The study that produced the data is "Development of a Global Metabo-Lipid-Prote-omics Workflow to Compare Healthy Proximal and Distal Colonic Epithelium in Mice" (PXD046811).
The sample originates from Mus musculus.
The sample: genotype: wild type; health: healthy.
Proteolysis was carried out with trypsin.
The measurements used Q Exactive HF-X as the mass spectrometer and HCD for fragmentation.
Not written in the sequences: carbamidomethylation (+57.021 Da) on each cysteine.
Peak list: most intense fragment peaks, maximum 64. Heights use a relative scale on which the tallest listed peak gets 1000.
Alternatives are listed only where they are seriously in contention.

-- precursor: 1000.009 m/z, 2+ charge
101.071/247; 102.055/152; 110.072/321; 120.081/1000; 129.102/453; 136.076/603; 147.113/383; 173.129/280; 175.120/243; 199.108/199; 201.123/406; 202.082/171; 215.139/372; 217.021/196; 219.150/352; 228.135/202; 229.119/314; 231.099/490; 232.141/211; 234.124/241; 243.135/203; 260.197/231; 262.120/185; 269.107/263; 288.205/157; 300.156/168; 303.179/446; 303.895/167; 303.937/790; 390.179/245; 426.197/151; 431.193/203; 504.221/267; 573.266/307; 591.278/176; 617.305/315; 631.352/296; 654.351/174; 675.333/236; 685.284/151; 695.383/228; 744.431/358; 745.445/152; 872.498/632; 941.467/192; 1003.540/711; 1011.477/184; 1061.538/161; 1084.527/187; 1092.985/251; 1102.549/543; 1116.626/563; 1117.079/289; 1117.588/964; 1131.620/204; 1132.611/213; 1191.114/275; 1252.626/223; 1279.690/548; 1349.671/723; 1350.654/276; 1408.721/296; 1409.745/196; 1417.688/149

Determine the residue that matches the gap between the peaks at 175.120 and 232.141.
The gap is 57.021, which matches glycine (G), residue mass 57.021.

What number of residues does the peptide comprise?
Peptide length = 17 residues.

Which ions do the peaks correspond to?
y1 +R 175.120
y2 +G 232.141
y3 +A 303.179
y6 +NTI 631.352
y7 +L 744.431
y8 +Q 872.498
y9 +M 1003.540
y10 +L 1116.626
y11 +Y 1279.690
y12 +E 1408.721
b2 +EI 243.135
b5 +SNF 591.278
b4-H2O 426.197
b5-H2O 573.266
b11-H2O 1350.654
a1 102.055
a2 215.139
imm. Q 101.071
imm. F 120.081
imm. Y 136.076

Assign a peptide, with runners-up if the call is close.
EISNFEYLMQLNTIAGR (0.90)

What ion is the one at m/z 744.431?
The peak at m/z 744.431 belongs to y7, i.e. the last 7 residues (LNTIAGR), charge 1+.

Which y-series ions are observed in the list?
y1, y2, y3, y6, y7, y8, y9, y10, y11 and y12.

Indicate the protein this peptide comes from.
Neurobeachin-like protein 2 (Nbeal2, Q6ZQA0), residues 2060 to 2076.